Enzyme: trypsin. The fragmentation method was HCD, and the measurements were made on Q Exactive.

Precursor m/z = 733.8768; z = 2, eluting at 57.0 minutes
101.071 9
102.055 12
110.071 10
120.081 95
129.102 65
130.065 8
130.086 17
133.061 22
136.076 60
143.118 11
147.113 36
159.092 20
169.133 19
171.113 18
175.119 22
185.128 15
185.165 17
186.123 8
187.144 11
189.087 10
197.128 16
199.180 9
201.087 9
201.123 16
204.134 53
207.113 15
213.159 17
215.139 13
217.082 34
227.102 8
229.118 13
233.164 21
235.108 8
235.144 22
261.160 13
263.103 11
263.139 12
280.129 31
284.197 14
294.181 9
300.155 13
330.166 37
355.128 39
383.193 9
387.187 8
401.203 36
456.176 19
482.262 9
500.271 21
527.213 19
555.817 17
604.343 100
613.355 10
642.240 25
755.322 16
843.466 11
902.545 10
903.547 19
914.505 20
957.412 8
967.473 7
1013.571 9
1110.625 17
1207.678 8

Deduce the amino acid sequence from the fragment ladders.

The 2+ precursor ion, m/z 733.8768, has neutral mass 1465.739 Da.

Stepping through the y ions from the C-terminus, beginning from water plus a proton (19.018):
y1 147.113: +128.095 = K
y2 204.134: +57.021 = G
y3 355.128: +150.994 = C(+47.98)
y4 456.176: +101.048 = T
y5 527.213: +71.037 = A
y6 642.240: +115.027 = D
y7 755.322: +113.082 = L/I
y9 967.473: +212.151 = possibly L/I + V
Remainder from the last y ion to MH+: 499.27 = a gap, left open

b ions: N-terminus first, starting mass one proton (1.007):
b2 217.082: +216.075 = possibly D + T, or E + S
b3 330.166: +113.084 = L/I
b4 401.203: +71.037 = A
b5 500.271: +99.068 = V
b6 613.355: +113.084 = L/I

Between the cleavages of b 613.355 and y 755.322, by the precursor mass: 99.08 = V

Result: <gap 216.075>LAVLVLDATC(triox)GK, incomplete where a mass is shown. L is written for L/I.

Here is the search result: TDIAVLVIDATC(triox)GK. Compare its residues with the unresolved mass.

Gap 216.075 -> TD (216.075)
Calculated mass 1465.733 Da; observed 1465.739 Da.

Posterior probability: 90%
Peak assignments:
y1 +K 147.11
y2 +G 204.13
y3 +C(triox) 355.13
y4 +T 456.18
y5 +A 527.21
y6 +D 642.24
y7 +I 755.32
y9 +LV 967.47
b2 +TD 217.08
b3 +I 330.17
b4 +A 401.20
b5 +V 500.27
b6 +L 613.36
y1-H2O 129.10
y1-NH3 130.09
y2-H2O 186.12
b4-H2O 383.19
b5-H2O 482.26
a2 189.09
int(IAV) 284.20
int(DIA) 300.16